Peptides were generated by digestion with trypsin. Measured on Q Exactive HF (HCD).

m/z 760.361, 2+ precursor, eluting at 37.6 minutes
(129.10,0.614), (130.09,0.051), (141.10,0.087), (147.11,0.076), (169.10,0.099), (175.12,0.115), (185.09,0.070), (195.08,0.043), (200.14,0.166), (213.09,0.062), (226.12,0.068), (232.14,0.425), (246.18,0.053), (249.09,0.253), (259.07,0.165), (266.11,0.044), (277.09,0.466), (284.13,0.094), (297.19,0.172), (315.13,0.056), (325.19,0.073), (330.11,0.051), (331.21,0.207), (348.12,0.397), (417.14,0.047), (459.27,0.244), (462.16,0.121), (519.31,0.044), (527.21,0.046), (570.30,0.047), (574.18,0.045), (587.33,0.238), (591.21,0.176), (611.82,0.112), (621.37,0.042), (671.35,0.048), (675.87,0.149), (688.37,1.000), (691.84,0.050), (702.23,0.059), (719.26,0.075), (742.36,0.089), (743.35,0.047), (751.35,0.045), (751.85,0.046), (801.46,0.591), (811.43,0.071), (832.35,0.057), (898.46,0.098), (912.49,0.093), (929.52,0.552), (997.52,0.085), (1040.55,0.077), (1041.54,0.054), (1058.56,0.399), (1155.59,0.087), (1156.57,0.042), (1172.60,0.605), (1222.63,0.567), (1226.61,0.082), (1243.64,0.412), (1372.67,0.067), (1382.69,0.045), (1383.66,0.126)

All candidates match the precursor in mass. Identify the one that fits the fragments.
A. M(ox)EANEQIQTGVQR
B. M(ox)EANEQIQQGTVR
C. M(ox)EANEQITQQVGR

Answer: C

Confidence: 99%
Ion assignments:
m/z 175.12: y_1
m/z 213.09: b_2-CH4SO
m/z 232.14: y_2
m/z 249.09: a_2
m/z 259.07: b_2-H2O
m/z 277.09: b_2
m/z 284.13: b_3-CH4SO
m/z 315.13: EAN internal
m/z 330.11: b_3-H2O
m/z 331.21: y_3
m/z 348.12: b_3
m/z 459.27: y_4
m/z 462.16: b_4
m/z 527.21: b_5-CH4SO
m/z 570.30: y_5-NH3
m/z 574.18: b_5-NH3
m/z 587.33: y_5
m/z 591.21: b_5
m/z 671.35: y_6-NH3
m/z 688.37: y_6
m/z 702.23: b_6-NH3
m/z 719.26: b_6
m/z 751.85: prec-NH3(2+)
m/z 801.46: y_7
m/z 832.35: b_7
m/z 912.49: y_8-NH3
m/z 929.52: y_8
m/z 1040.55: y_9-H2O
m/z 1041.54: y_9-NH3
m/z 1058.56: y_9
m/z 1155.59: y_10-NH3
m/z 1172.60: y_10
m/z 1226.61: y_11-NH3
m/z 1243.64: y_11
m/z 1372.67: y_12